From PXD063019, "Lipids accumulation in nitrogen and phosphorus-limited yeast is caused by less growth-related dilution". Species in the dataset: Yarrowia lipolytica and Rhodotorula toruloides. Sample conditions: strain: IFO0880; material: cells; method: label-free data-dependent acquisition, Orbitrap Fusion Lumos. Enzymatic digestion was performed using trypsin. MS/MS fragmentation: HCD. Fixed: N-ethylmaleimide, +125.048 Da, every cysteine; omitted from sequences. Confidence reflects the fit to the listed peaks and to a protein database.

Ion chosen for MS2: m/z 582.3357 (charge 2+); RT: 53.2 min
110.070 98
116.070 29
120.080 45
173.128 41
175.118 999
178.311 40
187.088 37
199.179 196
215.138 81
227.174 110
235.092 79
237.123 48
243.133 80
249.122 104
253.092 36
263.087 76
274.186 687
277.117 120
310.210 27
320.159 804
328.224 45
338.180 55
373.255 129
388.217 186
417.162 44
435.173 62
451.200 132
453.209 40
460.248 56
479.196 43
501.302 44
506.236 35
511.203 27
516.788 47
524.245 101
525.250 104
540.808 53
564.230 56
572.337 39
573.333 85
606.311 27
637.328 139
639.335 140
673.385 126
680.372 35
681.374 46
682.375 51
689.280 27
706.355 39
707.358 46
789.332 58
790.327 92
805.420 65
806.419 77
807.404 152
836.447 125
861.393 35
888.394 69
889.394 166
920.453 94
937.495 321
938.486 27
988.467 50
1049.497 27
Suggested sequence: LLTYTALPSGK
Match confidence: confident
Modifications: none
Chemical formula: C54H90N12O16
Share of listed intensity explained: 20%
Organism: Rhodotorula toruloides
Observed mass: 1162.657 Da
Specificity: one end was not made by the enzyme
Fragment matches:
110.070 98 unassigned
116.070 29 unassigned
120.080 45 unassigned
173.128 41 unassigned
175.118 999 unassigned
178.311 40 unassigned
187.088 37 unassigned
199.179 196 a2
215.138 81 unassigned
227.174 110 b2
235.092 79 unassigned
237.123 48 unassigned
243.133 80 unassigned
249.122 104 unassigned
253.092 36 unassigned
263.087 76 unassigned
274.186 687 unassigned
277.117 120 unassigned
310.210 27 b3-H2O
320.159 804 unassigned
328.224 45 b3
338.180 55 unassigned
373.255 129 unassigned
388.217 186 y4
417.162 44 unassigned
435.173 62 unassigned
451.200 132 unassigned
453.209 40 unassigned
460.248 56 y9-H2O^2
479.196 43 unassigned
501.302 44 y5
506.236 35 unassigned
511.203 27 unassigned
516.788 47 y10-H2O^2
524.245 101 unassigned
525.250 104 unassigned
540.808 53 unassigned
564.230 56 unassigned
572.337 39 y6
573.333 85 precursor-H2O^2
606.311 27 unassigned
637.328 139 unassigned
639.335 140 unassigned
673.385 126 y7
680.372 35 unassigned
681.374 46 unassigned
682.375 51 unassigned
689.280 27 unassigned
706.355 39 unassigned
707.358 46 unassigned
789.332 58 unassigned
790.327 92 unassigned
805.420 65 unassigned
806.419 77 unassigned
807.404 152 unassigned
836.447 125 y8
861.393 35 unassigned
888.394 69 unassigned
889.394 166 unassigned
920.453 94 unassigned
937.495 321 y9
938.486 27 unassigned
988.467 50 unassigned
1049.497 27 unassigned